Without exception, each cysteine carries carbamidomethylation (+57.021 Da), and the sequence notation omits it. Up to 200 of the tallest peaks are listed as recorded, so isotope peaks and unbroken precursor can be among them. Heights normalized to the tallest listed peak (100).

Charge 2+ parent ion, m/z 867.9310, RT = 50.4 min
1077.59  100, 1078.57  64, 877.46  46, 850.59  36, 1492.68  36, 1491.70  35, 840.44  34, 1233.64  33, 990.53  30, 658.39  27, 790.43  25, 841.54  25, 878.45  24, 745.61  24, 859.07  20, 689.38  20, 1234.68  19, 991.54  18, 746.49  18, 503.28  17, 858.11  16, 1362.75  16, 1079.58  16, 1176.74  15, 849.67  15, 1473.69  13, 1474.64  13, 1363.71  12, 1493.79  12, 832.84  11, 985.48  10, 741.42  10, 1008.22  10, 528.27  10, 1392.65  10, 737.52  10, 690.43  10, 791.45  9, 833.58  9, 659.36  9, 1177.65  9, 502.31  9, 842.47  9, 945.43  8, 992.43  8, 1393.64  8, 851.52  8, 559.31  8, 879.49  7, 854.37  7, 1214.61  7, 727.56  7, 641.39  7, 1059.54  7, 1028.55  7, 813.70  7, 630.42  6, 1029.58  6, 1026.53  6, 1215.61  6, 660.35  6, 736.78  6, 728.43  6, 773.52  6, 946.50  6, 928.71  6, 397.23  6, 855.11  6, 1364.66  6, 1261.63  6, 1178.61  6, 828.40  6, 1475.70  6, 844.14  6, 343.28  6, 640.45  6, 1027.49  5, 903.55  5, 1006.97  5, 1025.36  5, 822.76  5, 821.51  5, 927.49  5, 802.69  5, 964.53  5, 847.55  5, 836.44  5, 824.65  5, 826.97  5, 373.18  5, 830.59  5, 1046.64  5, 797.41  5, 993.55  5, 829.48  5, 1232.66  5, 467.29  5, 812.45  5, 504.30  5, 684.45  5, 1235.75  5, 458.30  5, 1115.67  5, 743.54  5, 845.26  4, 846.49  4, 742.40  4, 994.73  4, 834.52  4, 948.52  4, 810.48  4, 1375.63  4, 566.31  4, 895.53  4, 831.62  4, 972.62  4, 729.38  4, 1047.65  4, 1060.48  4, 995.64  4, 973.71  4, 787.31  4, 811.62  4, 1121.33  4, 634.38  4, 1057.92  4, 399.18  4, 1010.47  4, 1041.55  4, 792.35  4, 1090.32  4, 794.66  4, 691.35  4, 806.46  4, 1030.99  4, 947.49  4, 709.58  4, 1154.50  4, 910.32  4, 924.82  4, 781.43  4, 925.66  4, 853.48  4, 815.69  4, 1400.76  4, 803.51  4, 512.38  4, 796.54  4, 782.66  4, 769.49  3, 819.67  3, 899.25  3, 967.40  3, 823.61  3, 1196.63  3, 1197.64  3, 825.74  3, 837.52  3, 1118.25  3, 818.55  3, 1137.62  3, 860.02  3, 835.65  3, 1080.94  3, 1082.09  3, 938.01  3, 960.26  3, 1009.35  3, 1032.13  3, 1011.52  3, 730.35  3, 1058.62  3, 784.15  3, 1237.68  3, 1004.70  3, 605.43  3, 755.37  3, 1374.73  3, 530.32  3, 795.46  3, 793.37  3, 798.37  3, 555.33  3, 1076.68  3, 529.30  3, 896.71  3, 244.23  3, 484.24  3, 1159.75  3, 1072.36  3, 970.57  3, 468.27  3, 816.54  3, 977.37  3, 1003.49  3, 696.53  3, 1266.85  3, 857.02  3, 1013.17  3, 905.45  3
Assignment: MLQEGVSLSTWCVPK
Confidence in the match: 99%
Could also be: none
Mods: only the fixed ones | Chemical formula: C76H123N19O23S2 | Error: -0.4 ppm | Taxon: Chlamydomonas reinhardtii | Neutral mass: 1733.847 Da | Stretches of unproven order: M1-Q3, P14-K15
Peak annotations: y2 244.23; y3 343.28; y4 503.28; y5 689.38; y6 790.43; y7 877.46; y8 990.53; y9 1077.59; y10 1176.74; y11 1233.64; y12 1362.75; b3 373.18; b4 502.31; b5 559.31; b6 658.39; b9 945.43; b10 1046.64; b11 1232.66; b12 1392.65; b13 1491.70; y9-18 1059.54; b4-18 484.24; b6-17 641.39; b8-18 840.44; b9-18 927.49; b10-18 1028.55; b11-18 1214.61; b12-17 1375.63; b13-18 1473.69; prec-18^2 859.07; y4 isotope 504.30; b6 isotope 659.36; y5 isotope 690.43; y6 isotope 791.45; y7 isotope 878.45; b9 isotope 946.50; y8 isotope 991.54; b10 isotope 1047.65; y9 isotope 1078.57; y10 isotope 1177.65; y11 isotope 1234.68; y12 isotope 1363.71; b12 isotope 1393.64; b13-18 isotope 1474.64; b13 isotope 1492.68

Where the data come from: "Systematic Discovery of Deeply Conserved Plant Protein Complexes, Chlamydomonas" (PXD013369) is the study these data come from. The analysed material came from Chlamydomonas reinhardtii. The sample: run type: fraction series; material: whole cells; fraction: 50. The proteins were cleaved with trypsin. The spectra were recorded with CID fragmentation. The fragment scans are low resolution (about ±0.5 m/z).